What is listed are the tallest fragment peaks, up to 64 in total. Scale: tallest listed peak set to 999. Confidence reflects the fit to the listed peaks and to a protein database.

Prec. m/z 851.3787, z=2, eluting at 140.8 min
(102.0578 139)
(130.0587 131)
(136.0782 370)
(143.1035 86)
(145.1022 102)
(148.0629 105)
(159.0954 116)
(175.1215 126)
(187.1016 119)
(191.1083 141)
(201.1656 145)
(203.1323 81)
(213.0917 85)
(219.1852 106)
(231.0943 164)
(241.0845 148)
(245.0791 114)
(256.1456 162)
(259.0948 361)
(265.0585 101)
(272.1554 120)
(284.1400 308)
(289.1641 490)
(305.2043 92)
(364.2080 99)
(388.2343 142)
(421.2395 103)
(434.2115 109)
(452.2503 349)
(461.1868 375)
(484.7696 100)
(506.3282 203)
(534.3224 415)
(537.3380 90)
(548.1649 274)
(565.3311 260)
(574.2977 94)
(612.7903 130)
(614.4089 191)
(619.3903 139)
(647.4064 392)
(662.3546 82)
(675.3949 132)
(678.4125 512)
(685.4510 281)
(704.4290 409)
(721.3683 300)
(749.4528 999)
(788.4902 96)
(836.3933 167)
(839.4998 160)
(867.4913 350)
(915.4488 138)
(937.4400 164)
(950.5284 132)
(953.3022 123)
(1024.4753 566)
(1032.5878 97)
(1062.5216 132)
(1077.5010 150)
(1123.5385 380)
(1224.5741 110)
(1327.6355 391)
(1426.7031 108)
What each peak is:
mz,ion
148.0629,y1
953.3022,y7
452.2503,b1
565.3311,b2
678.4125,b3
749.4528,b4
1032.5878,b6
259.0948,y2-H2O
685.4510,b4-CH4SO
537.3380,a2
548.1649,PWC[+45.9877]D internal
Suggested sequence: [+304.2054]-M[+15.9949]ILAPWC[+45.9877]DEEE (99%)
PTMs: an iTRAQ 8-plex tag on the N-terminus, oxidation on M1 and methylthio (MMTS) blocking on C7 | Formula: C66[13C]7H112N15[15N]O24S3 | Intensity explained: 26% | Bond coverage: 6 of 10 | Order not fixed by the main ion series: P5-W6, C7-E10

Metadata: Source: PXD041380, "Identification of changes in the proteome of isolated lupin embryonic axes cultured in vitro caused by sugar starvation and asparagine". Organisms in this study: Lupinus albus and Lupinus mutabilis. Conditions of this sample: material: embryonic axes; time: 96 h in vitro culture; medium: Heller medium. Peptides were generated by digestion with trypsin. What were the spectra measured on? Q Exactive.